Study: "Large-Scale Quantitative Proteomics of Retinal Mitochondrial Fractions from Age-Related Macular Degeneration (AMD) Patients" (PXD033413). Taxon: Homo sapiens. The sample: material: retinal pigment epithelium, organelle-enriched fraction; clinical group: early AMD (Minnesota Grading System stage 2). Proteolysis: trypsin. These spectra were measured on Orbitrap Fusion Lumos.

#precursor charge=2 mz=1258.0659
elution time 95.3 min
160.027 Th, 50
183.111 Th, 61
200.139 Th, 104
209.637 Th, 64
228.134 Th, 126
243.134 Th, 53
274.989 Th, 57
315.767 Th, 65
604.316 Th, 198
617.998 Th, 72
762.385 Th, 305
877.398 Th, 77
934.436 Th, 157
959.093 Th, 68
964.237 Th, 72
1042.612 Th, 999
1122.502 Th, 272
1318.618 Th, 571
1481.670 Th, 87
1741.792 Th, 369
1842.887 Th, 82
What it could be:
* NIEGQMTPYYPVGMGN[Deamidated]GTPC[Carbamidomethyl]SLK, strong
Mods: deamidation on N16 and carbamidomethylation on C20 | Formula: C108H167N27O36S3 | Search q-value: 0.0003 | Species: Homo sapiens
Fragment assignments: 200.14 -> a2, 228.13 -> b2, 243.13 -> int. IE, 604.32 -> y5, 762.39 -> y7, 877.40 -> y8, 934.44 -> y9, 1122.50 -> y11, 1318.62 -> y13, 1481.67 -> y14, 1741.79 -> y16